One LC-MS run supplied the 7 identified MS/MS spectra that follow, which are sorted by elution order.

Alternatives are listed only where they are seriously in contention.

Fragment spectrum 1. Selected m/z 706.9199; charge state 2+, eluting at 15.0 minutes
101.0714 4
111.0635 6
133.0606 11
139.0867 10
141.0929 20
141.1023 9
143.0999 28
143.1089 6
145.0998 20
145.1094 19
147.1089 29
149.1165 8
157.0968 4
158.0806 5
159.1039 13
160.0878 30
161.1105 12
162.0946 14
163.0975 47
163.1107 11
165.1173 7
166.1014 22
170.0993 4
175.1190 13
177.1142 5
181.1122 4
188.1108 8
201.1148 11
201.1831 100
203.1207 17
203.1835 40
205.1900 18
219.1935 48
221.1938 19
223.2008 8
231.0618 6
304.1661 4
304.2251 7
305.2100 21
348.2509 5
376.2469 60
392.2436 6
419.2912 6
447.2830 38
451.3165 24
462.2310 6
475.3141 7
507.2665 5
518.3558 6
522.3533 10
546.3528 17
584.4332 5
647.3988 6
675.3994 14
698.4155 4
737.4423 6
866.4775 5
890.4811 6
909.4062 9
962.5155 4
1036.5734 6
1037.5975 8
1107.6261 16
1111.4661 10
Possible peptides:
1. (+304.21)-AAVESQAK(+304.21) selected as M+1 - 98%
Peak assignments:
101.0714 4 immonium Q
111.0635 6 ?
133.0606 11 ?
139.0867 10 ?
141.0929 20 ?
141.1023 9 ?
143.0999 28 ?
143.1089 6 ?
145.0998 20 ?
145.1094 19 ?
147.1089 29 ?
149.1165 8 ?
157.0968 4 ?
158.0806 5 ?
159.1039 13 ?
160.0878 30 ?
161.1105 12 ?
162.0946 14 ?
163.0975 47 ?
163.1107 11 ?
165.1173 7 ?
166.1014 22 ?
170.0993 4 ?
175.1190 13 ?
177.1142 5 ?
181.1122 4 ?
188.1108 8 ?
201.1148 11 ?
201.1831 100 ?
203.1207 17 ?
203.1835 40 ?
205.1900 18 ?
219.1935 48 ?
221.1938 19 ?
223.2008 8 ?
231.0618 6 ?
304.1661 4 ?
304.2251 7 ?
305.2100 21 whole tag
348.2509 5 a1
376.2469 60 b1
392.2436 6 ?
419.2912 6 a2
447.2830 38 b2
451.3165 24 y1
462.2310 6 ?
475.3141 7 ?
507.2665 5 ?
518.3558 6 a3
522.3533 10 y2
546.3528 17 b3
584.4332 5 ?
647.3988 6 a4
675.3994 14 b4
698.4155 4 ?
737.4423 6 y4
866.4775 5 y5
890.4811 6 b6
909.4062 9 ?
962.5155 4 ?
1036.5734 6 y7
1037.5975 8 ?
1107.6261 16 ?
1111.4661 10 ?

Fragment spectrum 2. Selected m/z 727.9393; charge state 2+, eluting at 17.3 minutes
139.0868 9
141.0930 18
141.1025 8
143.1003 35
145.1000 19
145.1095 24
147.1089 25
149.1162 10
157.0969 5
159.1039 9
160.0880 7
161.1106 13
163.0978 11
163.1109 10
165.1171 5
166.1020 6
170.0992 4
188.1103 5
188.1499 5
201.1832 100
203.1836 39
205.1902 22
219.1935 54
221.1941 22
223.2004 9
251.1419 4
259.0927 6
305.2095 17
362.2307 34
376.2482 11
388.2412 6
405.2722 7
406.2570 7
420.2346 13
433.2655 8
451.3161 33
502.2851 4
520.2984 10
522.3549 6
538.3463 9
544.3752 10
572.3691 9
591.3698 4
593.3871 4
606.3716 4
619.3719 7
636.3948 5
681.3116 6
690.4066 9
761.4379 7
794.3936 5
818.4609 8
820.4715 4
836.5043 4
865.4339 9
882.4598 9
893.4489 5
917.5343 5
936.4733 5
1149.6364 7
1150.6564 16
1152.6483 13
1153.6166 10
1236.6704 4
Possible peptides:
1. (+304.21)-GASVAAGVSK(+304.21) - 99%
Peak assignments:
139.0868 9 ?
141.0930 18 ?
141.1025 8 ?
143.1003 35 ?
145.1000 19 ?
145.1095 24 ?
147.1089 25 ?
149.1162 10 ?
157.0969 5 ?
159.1039 9 ?
160.0880 7 ?
161.1106 13 ?
163.0978 11 ?
163.1109 10 ?
165.1171 5 ?
166.1020 6 ?
170.0992 4 ?
188.1103 5 ?
188.1499 5 ?
201.1832 100 ?
203.1836 39 ?
205.1902 22 ?
219.1935 54 ?
221.1941 22 ?
223.2004 9 ?
251.1419 4 ?
259.0927 6 ?
305.2095 17 whole tag
362.2307 34 b1
376.2482 11 ?
388.2412 6 ?
405.2722 7 a2
406.2570 7 ?
420.2346 13 ?
433.2655 8 b2
451.3161 33 y1
502.2851 4 b3-18
520.2984 10 b3
522.3549 6 ?
538.3463 9 y2
544.3752 10 ?
572.3691 9 ?
591.3698 4 a4
593.3871 4 ?
606.3716 4 ?
619.3719 7 b4
636.3948 5 ?
681.3116 6 ?
690.4066 9 b5
761.4379 7 b6
794.3936 5 ?
818.4609 8 b7
820.4715 4 ?
836.5043 4 y6
865.4339 9 ?
882.4598 9 ?
893.4489 5 ?
917.5343 5 b8
936.4733 5 ?
1149.6364 7 ?
1150.6564 16 ?
1152.6483 13 ?
1153.6166 10 ?
1236.6704 4 ?

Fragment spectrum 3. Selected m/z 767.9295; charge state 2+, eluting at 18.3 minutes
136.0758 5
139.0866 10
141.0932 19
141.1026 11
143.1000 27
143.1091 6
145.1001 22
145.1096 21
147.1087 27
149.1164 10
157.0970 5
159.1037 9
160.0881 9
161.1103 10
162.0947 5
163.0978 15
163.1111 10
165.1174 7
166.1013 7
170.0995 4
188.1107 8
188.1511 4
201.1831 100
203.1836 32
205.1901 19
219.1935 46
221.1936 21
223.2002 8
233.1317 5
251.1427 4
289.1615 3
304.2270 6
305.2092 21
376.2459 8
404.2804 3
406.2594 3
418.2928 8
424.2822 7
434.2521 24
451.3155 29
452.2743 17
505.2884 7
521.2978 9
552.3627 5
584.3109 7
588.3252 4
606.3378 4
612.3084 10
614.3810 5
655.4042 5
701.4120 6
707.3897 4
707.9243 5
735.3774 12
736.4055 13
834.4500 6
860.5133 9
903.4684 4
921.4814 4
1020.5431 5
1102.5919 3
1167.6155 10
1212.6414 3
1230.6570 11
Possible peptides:
1. (+304.21)-EATEVSYK(+304.21) - 90%
Peak assignments:
136.0758 5 immonium Y
139.0866 10 ?
141.0932 19 ?
141.1026 11 ?
143.1000 27 ?
143.1091 6 ?
145.1001 22 ?
145.1096 21 ?
147.1087 27 ?
149.1164 10 ?
157.0970 5 ?
159.1037 9 ?
160.0881 9 ?
161.1103 10 ?
162.0947 5 ?
163.0978 15 ?
163.1111 10 ?
165.1174 7 ?
166.1013 7 ?
170.0995 4 ?
188.1107 8 ?
188.1511 4 ?
201.1831 100 ?
203.1836 32 ?
205.1901 19 ?
219.1935 46 ?
221.1936 21 ?
223.2002 8 ?
233.1317 5 ?
251.1427 4 ?
289.1615 3 ?
304.2270 6 ?
305.2092 21 whole tag
376.2459 8 ?
404.2804 3 ?
406.2594 3 a1
418.2928 8 ?
424.2822 7 ?
434.2521 24 b1
451.3155 29 y1
452.2743 17 ?
505.2884 7 b2
521.2978 9 ?
552.3627 5 ?
584.3109 7 ?
588.3252 4 b3-18
606.3378 4 b3
612.3084 10 ?
614.3810 5 y2
655.4042 5 ?
701.4120 6 y3
707.3897 4 a4
707.9243 5 ?
735.3774 12 b4
736.4055 13 ?
834.4500 6 b5
860.5133 9 ?
903.4684 4 b6-18
921.4814 4 b6
1020.5431 5 ?
1102.5919 3 ?
1167.6155 10 ?
1212.6414 3 ?
1230.6570 11 ?

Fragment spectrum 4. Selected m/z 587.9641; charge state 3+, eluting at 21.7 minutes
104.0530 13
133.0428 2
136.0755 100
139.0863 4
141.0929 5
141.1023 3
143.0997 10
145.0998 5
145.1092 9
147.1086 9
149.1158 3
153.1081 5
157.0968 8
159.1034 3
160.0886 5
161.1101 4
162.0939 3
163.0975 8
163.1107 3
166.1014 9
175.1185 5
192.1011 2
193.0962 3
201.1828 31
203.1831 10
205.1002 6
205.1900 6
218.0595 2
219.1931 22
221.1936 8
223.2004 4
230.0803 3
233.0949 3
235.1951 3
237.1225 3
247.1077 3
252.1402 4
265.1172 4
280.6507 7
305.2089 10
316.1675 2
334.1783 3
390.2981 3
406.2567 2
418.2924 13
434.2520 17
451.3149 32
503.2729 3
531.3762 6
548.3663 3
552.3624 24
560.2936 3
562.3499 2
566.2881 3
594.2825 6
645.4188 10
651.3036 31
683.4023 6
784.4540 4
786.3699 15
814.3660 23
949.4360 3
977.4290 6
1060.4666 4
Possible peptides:
1. (+304.21)-EC(+57.02)GYYTMTK(+304.21) selected as M+1 - 99%
Peak assignments:
104.0530 13 immonium M
133.0428 2 immonium C(cam)
136.0755 100 immonium Y
139.0863 4 ?
141.0929 5 ?
141.1023 3 ?
143.0997 10 ?
145.0998 5 ?
145.1092 9 ?
147.1086 9 ?
149.1158 3 ?
153.1081 5 ?
157.0968 8 ?
159.1034 3 ?
160.0886 5 ?
161.1101 4 ?
162.0939 3 ?
163.0975 8 ?
163.1107 3 ?
166.1014 9 ?
175.1185 5 ?
192.1011 2 ?
193.0962 3 ?
201.1828 31 ?
203.1831 10 ?
205.1002 6 internal TM-28
205.1900 6 ?
218.0595 2 internal C(+57.02)G
219.1931 22 ?
221.1936 8 ?
223.2004 4 ?
230.0803 3 ?
233.0949 3 internal TM
235.1951 3 ?
237.1225 3 internal YT-28
247.1077 3 internal YT-18
252.1402 4 ?
265.1172 4 internal YT
280.6507 7 ?
305.2089 10 whole tag
316.1675 2 ?
334.1783 3 ?
390.2981 3 ?
406.2567 2 a1
418.2924 13 ?
434.2520 17 b1
451.3149 32 y1
503.2729 3 ?
531.3762 6 ?
548.3663 3 ?
552.3624 24 y2
560.2936 3 ?
562.3499 2 ?
566.2881 3 a2
594.2825 6 b2
645.4188 10 ?
651.3036 31 b3
683.4023 6 y3
784.4540 4 y4
786.3699 15 a4
814.3660 23 b4
949.4360 3 a5
977.4290 6 b5
1060.4666 4 b6-18

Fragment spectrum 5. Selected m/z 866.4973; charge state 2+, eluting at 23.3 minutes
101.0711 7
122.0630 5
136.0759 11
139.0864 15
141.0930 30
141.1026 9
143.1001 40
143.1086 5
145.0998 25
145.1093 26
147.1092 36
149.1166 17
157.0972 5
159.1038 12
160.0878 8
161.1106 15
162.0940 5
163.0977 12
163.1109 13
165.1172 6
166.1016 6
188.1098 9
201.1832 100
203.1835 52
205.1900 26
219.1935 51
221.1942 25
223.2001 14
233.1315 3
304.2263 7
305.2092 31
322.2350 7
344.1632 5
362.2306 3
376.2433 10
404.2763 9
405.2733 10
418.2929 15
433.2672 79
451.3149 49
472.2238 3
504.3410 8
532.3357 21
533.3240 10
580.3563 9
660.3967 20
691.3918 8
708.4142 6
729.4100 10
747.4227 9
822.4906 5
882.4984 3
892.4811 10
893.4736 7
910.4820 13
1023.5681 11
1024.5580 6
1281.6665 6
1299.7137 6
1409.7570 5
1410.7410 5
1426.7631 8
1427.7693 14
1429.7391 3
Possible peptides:
1. (+304.21)-QVQSYIQEK(+304.21) selected as M+1 - 95%
Peak assignments:
101.0711 7 immonium Q
122.0630 5 ?
136.0759 11 immonium Y
139.0864 15 ?
141.0930 30 ?
141.1026 9 ?
143.1001 40 ?
143.1086 5 ?
145.0998 25 ?
145.1093 26 ?
147.1092 36 ?
149.1166 17 ?
157.0972 5 ?
159.1038 12 ?
160.0878 8 ?
161.1106 15 ?
162.0940 5 ?
163.0977 12 ?
163.1109 13 ?
165.1172 6 ?
166.1016 6 ?
188.1098 9 ?
201.1832 100 ?
203.1835 52 ?
205.1900 26 ?
219.1935 51 ?
221.1942 25 ?
223.2001 14 ?
233.1315 3 ?
304.2263 7 ?
305.2092 31 whole tag
322.2350 7 ?
344.1632 5 ?
362.2306 3 ?
376.2433 10 ?
404.2763 9 ?
405.2733 10 a1
418.2929 15 ?
433.2672 79 b1
451.3149 49 y1
472.2238 3 ?
504.3410 8 a2
532.3357 21 b2
533.3240 10 ?
580.3563 9 y2
660.3967 20 b3
691.3918 8 y3-17
708.4142 6 y3
729.4100 10 b4-18
747.4227 9 b4
822.4906 5 ?
882.4984 3 ?
892.4811 10 b5-18
893.4736 7 ?
910.4820 13 b5
1023.5681 11 b6
1024.5580 6 ?
1281.6665 6 ?
1299.7137 6 ?
1409.7570 5 ?
1410.7410 5 ?
1426.7631 8 ?
1427.7693 14 ?
1429.7391 3 ?

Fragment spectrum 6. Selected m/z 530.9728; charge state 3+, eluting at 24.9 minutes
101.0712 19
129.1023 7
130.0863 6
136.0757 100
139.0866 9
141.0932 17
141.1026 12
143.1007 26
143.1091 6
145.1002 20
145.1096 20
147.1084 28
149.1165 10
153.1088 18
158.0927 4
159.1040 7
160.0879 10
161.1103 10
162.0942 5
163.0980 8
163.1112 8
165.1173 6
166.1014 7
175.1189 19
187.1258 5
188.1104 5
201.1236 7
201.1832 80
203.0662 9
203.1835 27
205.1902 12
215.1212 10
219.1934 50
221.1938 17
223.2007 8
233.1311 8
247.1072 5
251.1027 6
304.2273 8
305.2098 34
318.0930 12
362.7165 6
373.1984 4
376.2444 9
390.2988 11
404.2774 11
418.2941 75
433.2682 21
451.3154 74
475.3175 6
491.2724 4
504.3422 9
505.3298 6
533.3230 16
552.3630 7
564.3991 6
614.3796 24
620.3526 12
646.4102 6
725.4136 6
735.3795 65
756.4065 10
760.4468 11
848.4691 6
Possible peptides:
1. (+304.21)-ISDDLQYK(+304.21) selected as M+1 - 99%
Peak assignments:
101.0712 19 immonium Q
129.1023 7 ?
130.0863 6 ?
136.0757 100 immonium Y
139.0866 9 ?
141.0932 17 ?
141.1026 12 ?
143.1007 26 ?
143.1091 6 ?
145.1002 20 ?
145.1096 20 ?
147.1084 28 ?
149.1165 10 ?
153.1088 18 ?
158.0927 4 ?
159.1040 7 ?
160.0879 10 ?
161.1103 10 ?
162.0942 5 ?
163.0980 8 ?
163.1112 8 ?
165.1173 6 ?
166.1014 7 ?
175.1189 19 ?
187.1258 5 ?
188.1104 5 ?
201.1236 7 ?
201.1832 80 ?
203.0662 9 ?
203.1835 27 ?
205.1902 12 ?
215.1212 10 ?
219.1934 50 ?
221.1938 17 ?
223.2007 8 ?
233.1311 8 ?
247.1072 5 ?
251.1027 6 ?
304.2273 8 ?
305.2098 34 whole tag
318.0930 12 internal SDD
362.7165 6 ?
373.1984 4 ?
376.2444 9 ?
390.2988 11 a1
404.2774 11 ?
418.2941 75 b1
433.2682 21 ?
451.3154 74 y1
475.3175 6 ?
491.2724 4 ?
504.3422 9 ?
505.3298 6 b2
533.3230 16 ?
552.3630 7 ?
564.3991 6 ?
614.3796 24 y2
620.3526 12 b3
646.4102 6 ?
725.4136 6 y3-17
735.3795 65 b4
756.4065 10 ?
760.4468 11 ?
848.4691 6 b5

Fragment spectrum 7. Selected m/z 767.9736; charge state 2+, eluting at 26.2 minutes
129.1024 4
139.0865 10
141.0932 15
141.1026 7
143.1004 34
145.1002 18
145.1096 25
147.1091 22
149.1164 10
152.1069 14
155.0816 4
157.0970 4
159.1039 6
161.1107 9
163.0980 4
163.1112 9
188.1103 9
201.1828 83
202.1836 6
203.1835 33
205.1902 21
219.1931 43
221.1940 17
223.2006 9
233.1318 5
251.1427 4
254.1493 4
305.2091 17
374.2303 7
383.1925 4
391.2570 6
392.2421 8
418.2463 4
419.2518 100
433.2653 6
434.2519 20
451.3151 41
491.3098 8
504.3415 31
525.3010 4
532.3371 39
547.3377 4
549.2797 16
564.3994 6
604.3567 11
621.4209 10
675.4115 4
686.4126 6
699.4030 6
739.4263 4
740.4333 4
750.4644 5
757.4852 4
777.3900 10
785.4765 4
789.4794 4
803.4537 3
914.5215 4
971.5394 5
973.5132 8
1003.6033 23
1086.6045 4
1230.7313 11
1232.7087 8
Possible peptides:
1. (+304.21)-NLPGVEGLK(+304.21) - 99%
Peak assignments:
129.1024 4 ?
139.0865 10 ?
141.0932 15 ?
141.1026 7 ?
143.1004 34 ?
145.1002 18 ?
145.1096 25 ?
147.1091 22 ?
149.1164 10 ?
152.1069 14 ?
155.0816 4 ?
157.0970 4 ?
159.1039 6 ?
161.1107 9 ?
163.0980 4 ?
163.1112 9 ?
188.1103 9 ?
201.1828 83 ?
202.1836 6 ?
203.1835 33 ?
205.1902 21 ?
219.1931 43 ?
221.1940 17 ?
223.2006 9 ?
233.1318 5 ?
251.1427 4 ?
254.1493 4 internal PGV
305.2091 17 whole tag
374.2303 7 ?
383.1925 4 internal PGVE
391.2570 6 a1
392.2421 8 ?
418.2463 4 ?
419.2518 100 b1
433.2653 6 ?
434.2519 20 ?
451.3151 41 y1
491.3098 8 ?
504.3415 31 a2
525.3010 4 ?
532.3371 39 b2
547.3377 4 ?
549.2797 16 ?
564.3994 6 y2
604.3567 11 ?
621.4209 10 y3
675.4115 4 ?
686.4126 6 b4
699.4030 6 ?
739.4263 4 ?
740.4333 4 ?
750.4644 5 y4
757.4852 4 a5
777.3900 10 ?
785.4765 4 b5
789.4794 4 ?
803.4537 3 ?
914.5215 4 b6
971.5394 5 b7
973.5132 8 ?
1003.6033 23 y7
1086.6045 4 ?
1230.7313 11 ?
1232.7087 8 ?

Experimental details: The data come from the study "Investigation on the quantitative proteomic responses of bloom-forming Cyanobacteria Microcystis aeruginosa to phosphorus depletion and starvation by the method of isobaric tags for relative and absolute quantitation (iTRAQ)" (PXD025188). Sample source (organism): Microcystis aeruginosa. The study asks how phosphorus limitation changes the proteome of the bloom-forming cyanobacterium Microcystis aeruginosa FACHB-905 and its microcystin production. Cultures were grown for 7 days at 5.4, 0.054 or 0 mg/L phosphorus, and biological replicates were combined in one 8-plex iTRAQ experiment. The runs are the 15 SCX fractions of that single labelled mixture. Experimental condition: strain: FACHB-905; material: cells; medium: BG-11 with varied phosphorus; time: 7 days; mixed conditions: phosphorus 5.4 mg/L (2 replicates), 0.054 mg/L (3 replicates), 0 mg/L (3 replicates); fraction: SCX fraction 7. Enzyme: trypsin. Recorded with HCD fragmentation (instrument: Q Exactive HF).